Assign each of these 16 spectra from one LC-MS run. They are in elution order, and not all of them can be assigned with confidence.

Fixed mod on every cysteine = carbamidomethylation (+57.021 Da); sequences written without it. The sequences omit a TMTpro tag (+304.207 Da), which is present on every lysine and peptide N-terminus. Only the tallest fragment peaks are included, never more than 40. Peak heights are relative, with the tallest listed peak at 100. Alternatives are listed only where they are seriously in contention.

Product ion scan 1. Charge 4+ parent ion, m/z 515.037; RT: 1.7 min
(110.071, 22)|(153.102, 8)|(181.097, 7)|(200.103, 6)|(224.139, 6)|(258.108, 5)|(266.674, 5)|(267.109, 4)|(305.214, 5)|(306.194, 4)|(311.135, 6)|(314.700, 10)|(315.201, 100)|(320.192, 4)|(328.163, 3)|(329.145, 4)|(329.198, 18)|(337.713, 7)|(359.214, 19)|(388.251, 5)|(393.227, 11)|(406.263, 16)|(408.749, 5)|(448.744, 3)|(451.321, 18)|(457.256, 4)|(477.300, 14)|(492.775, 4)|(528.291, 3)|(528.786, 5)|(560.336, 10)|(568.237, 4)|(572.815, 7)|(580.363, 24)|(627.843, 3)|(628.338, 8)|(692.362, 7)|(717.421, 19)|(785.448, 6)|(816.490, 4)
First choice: TAT[-18.0106]PQQAQEVHEK
P(correct): 90%
Next best: none close
Peak labels: immonium H 110.071, internal-T[-18.0106]P-CO 153.102, internal-T[-18.0106]P 181.097, internal-QA 200.103, internal-QE 258.108, internal-HE 267.109, cleaved tag 305.214, internal-AQE-H2O 311.135, internal-QQA 328.163, internal-AQE 329.145, y3++ 359.214, b1+ 406.263, y4++ 408.749, y1+ 451.321, b2+ 477.300, y6-H2O++ 528.291, y6-NH3++ 528.786, b3+ 560.336, y7++ 572.815, y2+ 580.363, y8-H2O++ 627.843, y8-NH3++ 628.338, y9-NH3++ 692.362, y3+ 717.421, b5+ 785.448, y4+ 816.490

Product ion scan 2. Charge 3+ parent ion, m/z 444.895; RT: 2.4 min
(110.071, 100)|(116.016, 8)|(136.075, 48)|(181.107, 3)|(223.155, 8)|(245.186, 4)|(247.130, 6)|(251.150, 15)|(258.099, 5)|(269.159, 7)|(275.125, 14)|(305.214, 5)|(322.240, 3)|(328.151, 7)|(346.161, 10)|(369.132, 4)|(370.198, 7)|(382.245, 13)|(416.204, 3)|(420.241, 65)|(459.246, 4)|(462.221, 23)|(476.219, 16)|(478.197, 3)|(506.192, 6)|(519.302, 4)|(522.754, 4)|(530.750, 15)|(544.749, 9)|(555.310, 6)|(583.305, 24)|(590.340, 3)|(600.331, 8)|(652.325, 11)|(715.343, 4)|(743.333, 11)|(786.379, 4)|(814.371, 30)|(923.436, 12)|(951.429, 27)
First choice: DYCAHHLI
P(correct): 99%
Next best: none close
Peak labels: immonium H 110.071, immonium Y 136.075, internal-HL-CO 223.155, y2+ 245.186, internal-HH-CO 247.130, internal-HL 251.150, internal-HH 275.125, cleaved tag 305.214, internal-AHH 346.161, internal-CAH 369.132, y3+ 382.245, b1+ 420.241, internal-AHHL 459.246, b5++ 476.219, internal-CAHH 506.192, y4+ 519.302, b6++ 544.749, a2+ 555.310, b2+ 583.305, y5+ 590.340, a3+ 715.343, b3+ 743.333, a4+ 786.379, b4+ 814.371, a5+ 923.436, b5+ 951.429

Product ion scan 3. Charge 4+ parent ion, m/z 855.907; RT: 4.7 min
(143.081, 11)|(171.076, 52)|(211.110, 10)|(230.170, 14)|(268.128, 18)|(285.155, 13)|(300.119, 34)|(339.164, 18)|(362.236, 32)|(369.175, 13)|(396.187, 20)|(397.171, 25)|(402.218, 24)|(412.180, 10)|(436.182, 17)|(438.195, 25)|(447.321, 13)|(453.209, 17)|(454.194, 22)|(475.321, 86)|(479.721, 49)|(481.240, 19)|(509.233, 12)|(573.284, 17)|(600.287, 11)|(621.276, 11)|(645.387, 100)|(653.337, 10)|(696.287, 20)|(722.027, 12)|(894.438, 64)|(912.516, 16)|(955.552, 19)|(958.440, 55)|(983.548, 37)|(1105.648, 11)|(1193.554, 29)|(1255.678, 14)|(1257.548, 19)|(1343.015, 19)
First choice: GLP[+15.9949]GPP[+15.9949]GAP[+15.9949]GPQGFQGPP[+15.9949]GEP[+15.9949]GEP[+15.9949]GASGPM[+15.9949]GPR
P(correct): 20%
Next best: GLP[+15.9949]GPP[+15.9949]GAP[+15.9949]GPQGFQGPP[+15.9949]GEP[+15.9949]GEP[+15.9949]GASGP[+15.9949]MGPR, probability 5%
The site of the modification is ambiguous.
Peak labels (best match): internal-P[+15.9949]G-CO 143.081, internal-P[+15.9949]G 171.076, internal-PP[+15.9949] 211.110, internal-P[+15.9949]GP 268.128, internal-P[+15.9949]GE 300.119, internal-PP[+15.9949]GA 339.164, b1+ 362.236, internal-P[+15.9949]GPQ 396.187, internal-PP[+15.9949]GE 397.171, internal-P[+15.9949]GAP[+15.9949]G 412.180, internal-P[+15.9949]GPP[+15.9949]G 438.195, a2+ 447.321, internal-P[+15.9949]GPQG 453.209, b2+ 475.321, y10++ 479.721, internal-P[+15.9949]GPP[+15.9949]GA 509.233, y5+ 573.284, b4+ 645.387, y7-CH4SO+ 653.337, y10-CH4SO+ 894.438, b7+ 912.516, a8+ 955.552, y10+ 958.440, b8+ 983.548, y13-CH4SO+ 1193.554, y13+ 1257.548

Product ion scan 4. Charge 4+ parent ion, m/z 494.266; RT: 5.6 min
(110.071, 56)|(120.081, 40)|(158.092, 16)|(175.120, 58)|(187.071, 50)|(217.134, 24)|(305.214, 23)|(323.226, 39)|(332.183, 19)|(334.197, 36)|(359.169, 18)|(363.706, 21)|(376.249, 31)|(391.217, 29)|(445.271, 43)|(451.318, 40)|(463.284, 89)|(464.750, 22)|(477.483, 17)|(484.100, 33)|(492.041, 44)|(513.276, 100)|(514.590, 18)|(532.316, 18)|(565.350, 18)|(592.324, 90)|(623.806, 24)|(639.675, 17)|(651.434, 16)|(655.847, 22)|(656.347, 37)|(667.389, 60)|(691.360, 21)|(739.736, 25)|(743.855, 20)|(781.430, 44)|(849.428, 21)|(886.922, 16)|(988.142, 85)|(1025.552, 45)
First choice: ASEAGEVPFNHEILR selected as M+1
P(correct): 99%
Next best: none close
Peak labels: immonium H 110.071, immonium F 120.081, y1-NH3+ 158.092, y1+ 175.120, internal-GE 187.071, cleaved tag 305.214, y5++ 334.197, internal-PFN 359.169, b1+ 376.249, y6++ 391.217, b2-H2O+ 445.271, b2+ 463.284, y7++ 464.750, y8++ 513.276, b3+ 592.324, y11++ 655.847, y11++ M+1 656.347, y5+ 667.389, y12++ 691.360, y6+ 781.430, b6+ 849.428, y8+ 1025.552

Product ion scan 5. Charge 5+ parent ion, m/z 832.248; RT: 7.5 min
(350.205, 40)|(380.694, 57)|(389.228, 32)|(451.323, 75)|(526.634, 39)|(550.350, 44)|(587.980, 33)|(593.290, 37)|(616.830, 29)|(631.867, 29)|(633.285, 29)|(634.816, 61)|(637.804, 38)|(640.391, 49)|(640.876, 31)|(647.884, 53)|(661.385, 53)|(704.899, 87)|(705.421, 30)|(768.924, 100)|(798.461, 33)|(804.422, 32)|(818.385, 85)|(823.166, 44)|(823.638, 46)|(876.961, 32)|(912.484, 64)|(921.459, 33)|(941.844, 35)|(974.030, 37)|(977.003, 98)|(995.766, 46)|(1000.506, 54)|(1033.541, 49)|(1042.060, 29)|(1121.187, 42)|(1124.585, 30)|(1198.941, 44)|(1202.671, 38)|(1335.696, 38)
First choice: EVQADKEQSEAELQVAQQENHHLNLDLK selected as M+1
P(correct): 90%
Next best: none close
Peak labels: y1+ 451.323, b6-NH3++ 631.867, b6++ 640.391, b3+ 661.385, b7++ 704.899, b8++ 768.924, b10++ 876.961, b11++ 912.484, b12++ 977.003, b13++ 1033.541, y18++ 1202.671

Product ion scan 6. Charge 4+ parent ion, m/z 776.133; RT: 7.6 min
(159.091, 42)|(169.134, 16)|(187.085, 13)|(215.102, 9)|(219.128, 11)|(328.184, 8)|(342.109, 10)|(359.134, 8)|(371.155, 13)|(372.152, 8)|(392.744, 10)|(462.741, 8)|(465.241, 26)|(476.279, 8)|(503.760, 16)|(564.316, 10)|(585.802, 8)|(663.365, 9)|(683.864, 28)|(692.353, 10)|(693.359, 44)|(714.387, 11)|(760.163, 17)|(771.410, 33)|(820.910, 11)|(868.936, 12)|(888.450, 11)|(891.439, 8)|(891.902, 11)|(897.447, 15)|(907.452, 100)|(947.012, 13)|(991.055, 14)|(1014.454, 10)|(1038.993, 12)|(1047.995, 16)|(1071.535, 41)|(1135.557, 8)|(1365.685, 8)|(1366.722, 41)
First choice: CVEVDVWDGPSGEPVVYHGHTLTSR selected as M+1
P(correct): 99%
Next best: none close
Peak labels: immonium W 159.091, internal-VD 215.102, internal-VEV 328.184, internal-WDG 359.134, internal-PSGE 371.155, b1+ 465.241, y4+ 476.279, b2+ 564.316, y10++ 585.802, y12++ 683.864, b3+ 693.359, y6+ 714.387, y7+ 771.410, y16++ 868.936, y17-H2O++ 888.450, y8-NH3+ 891.439, y17++ 897.447, b5+ 907.452, y19-H2O++ 1038.993, y19++ 1047.995, y9+ 1071.535, y12+ 1366.722

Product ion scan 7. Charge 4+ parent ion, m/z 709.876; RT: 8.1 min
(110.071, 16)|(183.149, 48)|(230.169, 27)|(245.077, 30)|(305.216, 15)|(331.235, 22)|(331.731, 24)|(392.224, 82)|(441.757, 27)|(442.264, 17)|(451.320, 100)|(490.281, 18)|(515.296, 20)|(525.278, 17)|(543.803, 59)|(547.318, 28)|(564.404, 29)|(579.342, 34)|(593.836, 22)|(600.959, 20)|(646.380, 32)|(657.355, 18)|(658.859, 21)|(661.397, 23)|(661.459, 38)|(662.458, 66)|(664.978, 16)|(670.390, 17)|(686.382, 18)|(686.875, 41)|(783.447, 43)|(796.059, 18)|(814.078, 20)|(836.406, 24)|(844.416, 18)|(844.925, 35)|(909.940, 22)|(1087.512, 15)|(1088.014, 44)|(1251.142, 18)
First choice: QNVHVFGVEGNSDELDEPIK selected as M+2
P(correct): 98%
Next best: none close
Peak labels: immonium H 110.071, internal-DE 245.077, cleaved tag 305.216, y3++ 331.235, b4++ 392.224, b5++ 441.757, y1+ 451.320, b6++ 515.296, b7++ 543.803, b2+ 547.318, y2+ 564.404, b3+ 646.380, y3+ 661.459, y3+ M+1 662.458, b10++ 686.382, b4+ 783.447, b13++ 844.416, b13++ M+1 844.925, b17++ 1087.512, b17++ M+1 1088.014

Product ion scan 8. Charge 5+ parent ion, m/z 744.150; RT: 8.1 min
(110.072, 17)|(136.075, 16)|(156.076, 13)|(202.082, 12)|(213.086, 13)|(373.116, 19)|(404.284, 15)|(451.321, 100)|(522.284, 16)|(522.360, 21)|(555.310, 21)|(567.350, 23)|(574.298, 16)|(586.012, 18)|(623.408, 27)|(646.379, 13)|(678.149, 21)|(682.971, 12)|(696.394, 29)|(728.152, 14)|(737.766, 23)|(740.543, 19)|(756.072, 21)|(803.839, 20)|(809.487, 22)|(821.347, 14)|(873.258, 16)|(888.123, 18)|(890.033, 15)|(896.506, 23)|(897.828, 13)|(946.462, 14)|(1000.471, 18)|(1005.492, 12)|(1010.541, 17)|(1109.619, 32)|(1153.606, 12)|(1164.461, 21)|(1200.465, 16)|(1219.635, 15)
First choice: VYELSNVQEDSQPMCYSNCPDGQSTAK selected as M+1
P(correct): 90%
Next best: none close
Peak labels: immonium Y 136.075, internal-SN 202.082, internal-PD 213.086, b1+ 404.284, y1+ 451.321, y2+ 522.360, b2+ 567.350, y3+ 623.408, b3+ 696.394, precursor-NH3^5 740.543, b4+ 809.487, b5+ 896.506, b6+ 1010.541, b7+ 1109.619

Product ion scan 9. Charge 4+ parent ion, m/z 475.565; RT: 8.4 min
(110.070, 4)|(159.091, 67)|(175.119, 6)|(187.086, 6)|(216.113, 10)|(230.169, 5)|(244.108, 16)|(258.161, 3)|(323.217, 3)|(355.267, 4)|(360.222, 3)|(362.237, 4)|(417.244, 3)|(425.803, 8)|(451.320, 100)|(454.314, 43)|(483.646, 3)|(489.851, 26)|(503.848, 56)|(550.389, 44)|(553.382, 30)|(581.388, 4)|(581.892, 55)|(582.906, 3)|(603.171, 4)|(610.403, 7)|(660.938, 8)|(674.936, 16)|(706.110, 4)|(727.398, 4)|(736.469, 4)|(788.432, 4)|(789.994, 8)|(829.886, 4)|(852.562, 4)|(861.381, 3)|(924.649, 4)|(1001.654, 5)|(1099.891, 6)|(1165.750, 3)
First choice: KIGVVGWVK selected as M+1
P(correct): 99%
Next best: none close
Peak labels: immonium W 159.091, internal-GW-CO 216.113, internal-GW 244.108, y3-NH3++ 360.222, b2++ 425.803, y1+ 451.320, b3++ 454.314, b4++ 503.848, y2+ 550.389, b5++ 553.382, b6++ 581.892, b7++ 674.936, y3+ 736.469

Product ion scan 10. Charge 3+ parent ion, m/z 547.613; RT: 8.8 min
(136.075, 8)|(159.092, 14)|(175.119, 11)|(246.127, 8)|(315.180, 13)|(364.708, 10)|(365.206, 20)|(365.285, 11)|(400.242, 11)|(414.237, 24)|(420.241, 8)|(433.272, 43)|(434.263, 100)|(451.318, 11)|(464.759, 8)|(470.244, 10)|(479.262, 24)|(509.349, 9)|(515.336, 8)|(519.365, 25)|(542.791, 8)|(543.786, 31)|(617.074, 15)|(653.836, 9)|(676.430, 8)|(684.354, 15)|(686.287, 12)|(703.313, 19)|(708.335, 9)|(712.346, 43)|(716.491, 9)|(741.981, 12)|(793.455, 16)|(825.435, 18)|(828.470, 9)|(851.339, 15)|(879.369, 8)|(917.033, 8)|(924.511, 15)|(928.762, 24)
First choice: DYELLCLDGT[-18.0106]R
P(correct): 85%
Next best: none close
Peak labels: immonium Y 136.075, y1+ 175.119, y3+ 315.180, b1+ 420.241, a3+ 684.354, y6-NH3+ 686.287, y6+ 703.313, b3+ 712.346, b4+ 825.435

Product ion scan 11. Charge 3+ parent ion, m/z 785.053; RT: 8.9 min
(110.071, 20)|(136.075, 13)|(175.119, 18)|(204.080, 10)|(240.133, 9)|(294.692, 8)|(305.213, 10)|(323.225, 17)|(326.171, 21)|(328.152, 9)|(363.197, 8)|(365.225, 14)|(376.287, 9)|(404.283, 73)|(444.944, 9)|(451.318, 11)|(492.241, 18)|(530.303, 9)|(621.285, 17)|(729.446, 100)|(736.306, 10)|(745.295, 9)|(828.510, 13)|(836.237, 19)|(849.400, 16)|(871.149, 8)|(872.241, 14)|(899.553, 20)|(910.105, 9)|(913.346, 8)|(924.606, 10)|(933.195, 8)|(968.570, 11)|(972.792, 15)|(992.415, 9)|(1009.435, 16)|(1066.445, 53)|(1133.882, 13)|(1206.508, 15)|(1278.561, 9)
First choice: VPLDVACARGCLDEETSR selected as M+1
P(correct): 90%
Next best: none close
Peak labels: y1+ 175.119, cleaved tag 305.213, internal-PLD 326.171, y3+ 363.197, a1+ 376.287, b1+ 404.283, y4+ 492.241, y5+ 621.285, b4+ 729.446, y6+ 736.306, b5+ 828.510, y7+ 849.400, b6+ 899.553, y8+ 1009.435, y9+ 1066.445

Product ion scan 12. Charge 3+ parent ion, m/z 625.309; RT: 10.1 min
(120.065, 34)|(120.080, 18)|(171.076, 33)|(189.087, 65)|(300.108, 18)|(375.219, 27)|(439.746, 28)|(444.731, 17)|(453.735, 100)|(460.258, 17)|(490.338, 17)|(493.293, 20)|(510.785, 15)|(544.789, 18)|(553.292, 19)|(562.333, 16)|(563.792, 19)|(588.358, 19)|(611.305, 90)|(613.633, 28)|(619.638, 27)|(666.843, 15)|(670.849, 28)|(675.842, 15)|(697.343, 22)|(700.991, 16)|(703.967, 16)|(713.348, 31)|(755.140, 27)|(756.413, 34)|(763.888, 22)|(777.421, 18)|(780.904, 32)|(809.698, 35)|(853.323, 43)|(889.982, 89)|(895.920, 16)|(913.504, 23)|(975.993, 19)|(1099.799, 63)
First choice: TFSHELSDFGLEST
P(correct): 70%
Next best: none close
Peak labels: y1+ 120.065, immonium F 120.080, y2-H2O+ 189.087, b5-H2O++ 444.731, b5++ 453.735, b7-H2O++ 544.789, b8++ 611.305, precursor-NH3+++ 619.638, b10++ 713.348, b4+ 777.421

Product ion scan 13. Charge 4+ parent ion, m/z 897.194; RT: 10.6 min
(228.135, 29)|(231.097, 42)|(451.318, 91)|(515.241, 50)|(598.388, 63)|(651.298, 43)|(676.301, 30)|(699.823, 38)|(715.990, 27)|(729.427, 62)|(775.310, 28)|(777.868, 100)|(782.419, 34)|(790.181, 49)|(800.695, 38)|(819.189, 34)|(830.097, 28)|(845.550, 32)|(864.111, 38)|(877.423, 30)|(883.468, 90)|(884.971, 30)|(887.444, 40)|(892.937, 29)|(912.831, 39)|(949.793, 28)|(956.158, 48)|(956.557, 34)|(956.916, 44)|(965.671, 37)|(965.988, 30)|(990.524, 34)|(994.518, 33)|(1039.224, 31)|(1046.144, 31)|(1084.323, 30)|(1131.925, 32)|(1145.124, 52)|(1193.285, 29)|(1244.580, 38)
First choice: AEEHEESQGPVGMETETINQQLNMFK selected as M+1
P(correct): 90%
Next best: none close
Peak labels: y1+ 451.318, b6++ 515.241, y2+ 598.388, b9++ 651.298, b10++ 699.823, y3+ 729.427, b12++ 777.868, y5+ 956.557, b8+ 1244.580

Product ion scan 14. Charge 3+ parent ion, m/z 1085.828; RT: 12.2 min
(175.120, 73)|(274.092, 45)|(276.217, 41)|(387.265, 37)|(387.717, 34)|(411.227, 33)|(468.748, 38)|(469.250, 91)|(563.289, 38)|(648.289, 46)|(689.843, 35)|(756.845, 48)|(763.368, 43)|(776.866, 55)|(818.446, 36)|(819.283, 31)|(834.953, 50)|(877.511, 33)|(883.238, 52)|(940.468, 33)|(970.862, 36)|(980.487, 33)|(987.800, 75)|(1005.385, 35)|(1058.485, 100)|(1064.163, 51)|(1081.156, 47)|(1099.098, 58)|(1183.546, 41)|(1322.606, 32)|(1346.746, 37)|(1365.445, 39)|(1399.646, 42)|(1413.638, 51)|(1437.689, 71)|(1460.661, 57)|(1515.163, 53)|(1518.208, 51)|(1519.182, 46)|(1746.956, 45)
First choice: M[+15.9949]CINTEWGAFGDDGSLEDIRTEFDR selected as M+1
P(correct): 60%
Next best: none close
Peak labels: y1+ 175.120, y7++ 468.748, y7++ M+1 469.250, y13++ 776.866, b5+ 940.468, precursor-CH4SO+++ 1064.163, y12+ 1437.689

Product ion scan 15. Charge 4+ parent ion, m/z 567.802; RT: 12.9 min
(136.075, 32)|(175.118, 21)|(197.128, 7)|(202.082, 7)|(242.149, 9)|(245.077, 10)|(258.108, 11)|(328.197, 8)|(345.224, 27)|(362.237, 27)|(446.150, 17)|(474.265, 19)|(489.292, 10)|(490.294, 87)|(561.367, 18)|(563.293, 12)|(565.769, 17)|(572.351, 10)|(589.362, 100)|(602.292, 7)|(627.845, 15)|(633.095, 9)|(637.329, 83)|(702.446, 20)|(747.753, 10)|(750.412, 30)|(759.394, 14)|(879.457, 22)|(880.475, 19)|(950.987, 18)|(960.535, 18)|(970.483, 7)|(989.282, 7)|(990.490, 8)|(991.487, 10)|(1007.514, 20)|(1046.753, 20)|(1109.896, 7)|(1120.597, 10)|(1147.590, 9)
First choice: GQVLNSDELQELYEGLR selected as M+1
P(correct): 99%
Next best: none close
Peak labels: immonium Y 136.075, y1+ 175.118, internal-NS 202.082, internal-LQ 242.149, internal-DE 245.077, internal-QE 258.108, y3-NH3+ 328.197, y3+ 345.224, b1+ 362.237, internal-NSDE 446.150, y4+ 474.265, b2+ 490.294, a3+ 561.367, precursor-NH3++++ 563.293, b3+ 589.362, y5+ 637.329, b4+ 702.446, y6+ 750.412, y7+ 879.457, y8-NH3+ 990.490, y8-NH3+ M+1 991.487, y8+ 1007.514, y9+ 1120.597, b8+ 1147.590

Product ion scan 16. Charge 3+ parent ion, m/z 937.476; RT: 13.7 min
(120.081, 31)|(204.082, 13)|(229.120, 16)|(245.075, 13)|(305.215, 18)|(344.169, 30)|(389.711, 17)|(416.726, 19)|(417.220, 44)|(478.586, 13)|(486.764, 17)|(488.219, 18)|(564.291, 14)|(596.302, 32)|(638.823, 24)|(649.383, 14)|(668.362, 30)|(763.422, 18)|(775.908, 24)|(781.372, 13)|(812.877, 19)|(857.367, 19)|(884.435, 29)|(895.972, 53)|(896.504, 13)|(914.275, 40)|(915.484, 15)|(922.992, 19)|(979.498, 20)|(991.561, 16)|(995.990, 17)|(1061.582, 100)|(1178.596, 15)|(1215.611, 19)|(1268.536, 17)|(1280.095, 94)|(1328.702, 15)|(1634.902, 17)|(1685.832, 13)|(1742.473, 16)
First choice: DFTSEQIDEILQN[+0.9840]HTEIVFAR
P(correct): 45%
Next best: DFTSEQIDEILQ[+0.9840]NHTEIVFAR, probability 10%
The site of the modification is ambiguous.
Peak labels (best match): immonium F 120.081, cleaved tag 305.215, y8++ 486.764, b3+ 668.362, b5+ 884.435, y10+ 1215.611, y11+ 1328.702, y14+ 1685.832

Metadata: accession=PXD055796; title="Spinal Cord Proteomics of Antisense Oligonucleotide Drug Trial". This one is from Homo sapiens. Cleavage enzyme: trypsin. Instrument = Orbitrap Astral; fragmentation = HCD.